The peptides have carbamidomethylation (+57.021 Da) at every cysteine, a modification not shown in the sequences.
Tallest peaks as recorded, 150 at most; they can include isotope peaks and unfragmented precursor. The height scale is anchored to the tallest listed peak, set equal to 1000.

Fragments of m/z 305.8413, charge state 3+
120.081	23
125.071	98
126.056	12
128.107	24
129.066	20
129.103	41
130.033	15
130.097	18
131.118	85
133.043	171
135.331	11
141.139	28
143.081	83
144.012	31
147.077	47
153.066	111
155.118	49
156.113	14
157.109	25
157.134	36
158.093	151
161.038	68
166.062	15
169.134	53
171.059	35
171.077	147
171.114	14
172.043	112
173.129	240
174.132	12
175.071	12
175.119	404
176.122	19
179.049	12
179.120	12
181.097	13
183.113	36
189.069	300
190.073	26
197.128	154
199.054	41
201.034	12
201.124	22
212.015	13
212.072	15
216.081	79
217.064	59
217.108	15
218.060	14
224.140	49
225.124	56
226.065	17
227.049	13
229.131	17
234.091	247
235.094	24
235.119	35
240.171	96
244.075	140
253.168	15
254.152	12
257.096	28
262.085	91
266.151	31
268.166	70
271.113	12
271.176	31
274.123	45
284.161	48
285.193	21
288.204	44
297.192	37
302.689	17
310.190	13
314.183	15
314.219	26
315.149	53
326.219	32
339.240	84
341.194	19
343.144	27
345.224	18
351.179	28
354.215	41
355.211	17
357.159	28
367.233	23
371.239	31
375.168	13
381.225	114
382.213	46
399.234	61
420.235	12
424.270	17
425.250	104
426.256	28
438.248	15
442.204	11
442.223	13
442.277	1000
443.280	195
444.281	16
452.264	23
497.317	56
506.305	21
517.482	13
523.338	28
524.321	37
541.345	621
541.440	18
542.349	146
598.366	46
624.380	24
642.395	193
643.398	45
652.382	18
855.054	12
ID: LCTVAT[Dehydrated]LR, highly likely, 90%
Modified residues: dehydration on T6; Formula: C39H70N12O11S; Calculated monoisotopic mass: 914.5008 Da; Mass error: +1.4 ppm; Bond coverage: 6 of 7; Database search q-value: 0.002; From protein: Albumin (ALB, P02768); Location: 98-105; Protein's organism: Homo sapiens; Measured neutral mass: 914.502 Da
Explained peaks: 133.043 imm C(cam), 157.109 y(1)-H2O, 158.093 y(1)-NH3, 175.119 y(1), 176.122 y(1) M+1, 254.152 int. VAT[Dehydrated], 268.166 int. AT[Dehydrated]L, 271.176 y(5)^2, 274.123 b(2), 288.204 y(2), 354.215 y(3)-NH3, 357.159 b(3)-H2O, 367.233 int. VAT[Dehydrated]L, 371.239 y(3), 375.168 b(3), 424.270 y(4)-H2O, 425.250 y(4)-NH3, 426.256 y(4)-NH3 M+1, 442.277 y(4), 443.280 y(4) M+1, 444.281 y(4) M+2, 523.338 y(5)-H2O, 524.321 y(5)-NH3, 541.345 y(5), 542.349 y(5) M+1, 624.380 y(6)-H2O, 642.395 y(6), 643.398 y(6) M+1

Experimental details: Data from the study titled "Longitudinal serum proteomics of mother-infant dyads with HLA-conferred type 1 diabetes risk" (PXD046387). Source organism: Homo sapiens. Serum diluted in 8 M urea, reduced (DTT), alkylated (IAA), trypsin digested, SepPak desalted; 500 ng on EASY-nLC 1200 with 40 cm C18 column, Q Exactive HF, data-dependent top-15 HCD. The sample: material: serum; clinical group: HLA-conferred type 1 diabetes risk; time: time of delivery. Proteolysis was carried out with trypsin. These are HCD spectra acquired on Q Exactive HF.